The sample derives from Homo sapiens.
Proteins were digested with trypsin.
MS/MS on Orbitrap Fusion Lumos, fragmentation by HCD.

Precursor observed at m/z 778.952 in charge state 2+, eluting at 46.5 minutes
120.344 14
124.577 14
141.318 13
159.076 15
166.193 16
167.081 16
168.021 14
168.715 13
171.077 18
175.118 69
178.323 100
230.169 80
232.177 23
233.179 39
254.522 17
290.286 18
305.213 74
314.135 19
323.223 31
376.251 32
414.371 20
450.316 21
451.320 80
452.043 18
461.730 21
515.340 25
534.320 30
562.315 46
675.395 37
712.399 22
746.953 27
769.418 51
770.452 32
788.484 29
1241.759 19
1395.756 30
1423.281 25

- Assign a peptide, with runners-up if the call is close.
  [TMTpro]-AGELIGTC[Carbamidomethyl]K[TMTpro]
Estimated confidence: very strong

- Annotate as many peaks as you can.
  - 451.320: y1 +K[TMTpro]
- 712.399: y3 +TC[Carbamidomethyl]
- 769.418: y4 +G
- 376.251: b1 +[TMTpro]-A
- 562.315: b3 +GE
- 675.395: b4 +L
- 788.484: b5 +I
- 534.320: a3
- 305.213: cleaved tag

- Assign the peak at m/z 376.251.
  m/z 376.251 is b1: the first residue (A), charge 1+.